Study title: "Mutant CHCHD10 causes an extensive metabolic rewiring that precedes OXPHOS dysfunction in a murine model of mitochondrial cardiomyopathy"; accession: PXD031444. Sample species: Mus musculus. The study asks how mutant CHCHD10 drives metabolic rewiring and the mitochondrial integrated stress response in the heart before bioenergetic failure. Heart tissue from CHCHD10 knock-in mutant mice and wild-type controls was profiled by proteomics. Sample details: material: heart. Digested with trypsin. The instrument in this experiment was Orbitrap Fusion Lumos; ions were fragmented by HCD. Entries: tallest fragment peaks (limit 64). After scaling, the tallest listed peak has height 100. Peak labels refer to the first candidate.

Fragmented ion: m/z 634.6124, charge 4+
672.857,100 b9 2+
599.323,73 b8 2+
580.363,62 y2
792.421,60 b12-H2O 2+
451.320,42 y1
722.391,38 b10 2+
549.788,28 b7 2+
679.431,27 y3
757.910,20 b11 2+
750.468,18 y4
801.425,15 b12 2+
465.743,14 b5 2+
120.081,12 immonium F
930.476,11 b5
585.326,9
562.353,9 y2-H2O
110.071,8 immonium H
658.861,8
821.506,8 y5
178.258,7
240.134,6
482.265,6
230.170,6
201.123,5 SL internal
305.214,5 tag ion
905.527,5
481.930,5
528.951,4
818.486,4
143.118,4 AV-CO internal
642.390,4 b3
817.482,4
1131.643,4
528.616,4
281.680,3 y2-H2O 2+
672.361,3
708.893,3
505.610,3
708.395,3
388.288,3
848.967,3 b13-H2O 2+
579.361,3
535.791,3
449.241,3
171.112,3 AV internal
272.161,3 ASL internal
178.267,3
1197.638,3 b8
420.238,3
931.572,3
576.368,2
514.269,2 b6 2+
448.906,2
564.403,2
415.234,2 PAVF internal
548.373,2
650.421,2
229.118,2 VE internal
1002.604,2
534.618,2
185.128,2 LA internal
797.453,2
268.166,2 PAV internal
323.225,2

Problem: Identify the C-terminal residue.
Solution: K (lysine).

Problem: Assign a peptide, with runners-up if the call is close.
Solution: [+304.2071]-TVHC[+57.0215]QPAVFVASLAAVEK[+304.2071]
Match confidence: 99%

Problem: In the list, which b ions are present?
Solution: b3, b5, b6, b7, b8, b9, b10, b11 and b12.

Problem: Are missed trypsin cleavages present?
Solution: Missed sites: 0.

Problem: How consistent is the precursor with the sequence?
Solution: Against the calculated m/z of 634.6117, the error is +1.1 ppm.

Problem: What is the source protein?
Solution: Malonyl-CoA-acyl carrier protein transacylase, mitochondrial (Mcat, Q8R3F5), residues 115 to 132.